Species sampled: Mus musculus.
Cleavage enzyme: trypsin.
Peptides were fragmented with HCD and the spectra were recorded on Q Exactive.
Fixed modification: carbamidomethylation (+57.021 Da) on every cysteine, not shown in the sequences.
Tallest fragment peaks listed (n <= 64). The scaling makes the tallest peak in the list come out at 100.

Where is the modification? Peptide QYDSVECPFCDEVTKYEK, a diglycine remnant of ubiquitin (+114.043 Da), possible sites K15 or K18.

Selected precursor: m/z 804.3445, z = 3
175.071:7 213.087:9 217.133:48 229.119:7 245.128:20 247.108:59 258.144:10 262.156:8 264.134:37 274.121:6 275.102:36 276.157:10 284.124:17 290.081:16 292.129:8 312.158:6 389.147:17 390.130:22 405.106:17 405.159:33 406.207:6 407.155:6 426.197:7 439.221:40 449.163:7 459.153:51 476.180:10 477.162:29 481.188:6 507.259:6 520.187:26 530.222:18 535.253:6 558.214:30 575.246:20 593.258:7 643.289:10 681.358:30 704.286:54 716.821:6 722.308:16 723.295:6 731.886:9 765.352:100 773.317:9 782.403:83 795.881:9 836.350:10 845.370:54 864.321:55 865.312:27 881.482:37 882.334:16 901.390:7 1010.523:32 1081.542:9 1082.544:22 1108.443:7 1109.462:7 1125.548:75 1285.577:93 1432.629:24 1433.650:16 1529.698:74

The observation of y2 at 276.157 and y3 at 439.221 is consistent with K15 and inconsistent with K18. Localized to K15: QYDSVECPFCDEVTK[+114.0429]YEK.

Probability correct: 0.99
Matched peaks: y11²⁺ at 765.352; y9 at 1285.577; y5 at 782.403; y8 at 1125.548; y11 at 1529.698; b7-H2O at 864.321; y12²⁺ at 845.370; b6-H2O at 704.286; internal-PF-CO at 217.133; y3 at 439.221; y6 at 881.482; a2 at 264.134; b2-NH3 at 275.102; internal-CPF at 405.159; y7 at 1010.523; y4 at 681.358; b4-NH3 at 477.162; b7-NH3 at 865.312; internal-PFCD at 520.187; y10 at 1432.629; b3-NH3 at 390.130; b5-H2O at 575.246; internal-PF at 245.128; internal-CDE at 405.106; b3-H2O at 389.147; internal-EC at 290.081; b6 at 722.308; b7 at 882.334; y12-H2O²⁺ at 836.350; y9²⁺ at 643.289; y2 at 276.157; y2-H2O at 258.144; b4-H2O at 476.180; b2 at 292.129; y13-NH3²⁺ at 901.390; b5 at 593.258; b9-H2O at 1108.443; internal-VE at 229.119; y10²⁺ at 716.821; b2-H2O at 274.121; internal-TK[+114.0429]Y at 507.259; internal-K[+114.0429]YE at 535.253; internal-K[+114.0429]Y at 406.207; b3 at 407.155